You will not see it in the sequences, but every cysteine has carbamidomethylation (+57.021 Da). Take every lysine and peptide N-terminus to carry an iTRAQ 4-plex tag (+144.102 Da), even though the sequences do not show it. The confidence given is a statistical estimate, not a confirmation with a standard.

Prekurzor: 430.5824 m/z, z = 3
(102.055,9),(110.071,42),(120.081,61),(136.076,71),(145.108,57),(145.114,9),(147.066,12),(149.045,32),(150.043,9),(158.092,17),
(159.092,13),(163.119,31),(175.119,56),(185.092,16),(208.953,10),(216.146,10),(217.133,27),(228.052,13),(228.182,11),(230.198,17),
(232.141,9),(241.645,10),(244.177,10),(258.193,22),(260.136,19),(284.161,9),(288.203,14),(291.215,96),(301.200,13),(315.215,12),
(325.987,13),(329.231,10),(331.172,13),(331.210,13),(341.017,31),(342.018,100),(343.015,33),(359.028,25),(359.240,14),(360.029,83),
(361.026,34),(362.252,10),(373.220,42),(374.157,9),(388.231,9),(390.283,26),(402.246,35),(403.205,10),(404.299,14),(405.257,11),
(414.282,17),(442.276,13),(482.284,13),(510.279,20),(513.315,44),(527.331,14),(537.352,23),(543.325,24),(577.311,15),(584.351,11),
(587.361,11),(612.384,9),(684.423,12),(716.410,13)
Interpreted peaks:
175.119 y1+
288.203 y2+
359.240 y3+
527.331 y5+
584.351 y6+
258.193 b1+
315.215 b2+
414.282 b3+
543.325 b4+
158.092 y1-NH3+
230.198 a1+
102.055 imm. E
136.076 imm. Y
145.108 cleaved tag
Assignment: LGVEYGPAAIR
Posterior probability: 99%
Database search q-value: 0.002 | From protein: Arginase-2, mitochondrial (Arg2, O08691) | Location: 40-50

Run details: The sample was prepared from Mus musculus. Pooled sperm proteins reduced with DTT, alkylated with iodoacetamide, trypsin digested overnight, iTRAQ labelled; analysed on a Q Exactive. Sample conditions: material: sperm; itraq mix: Cmtm4 knockout and wild type. The digesting enzyme was trypsin. The mass spectrometer used for acquisition was Q Exactive.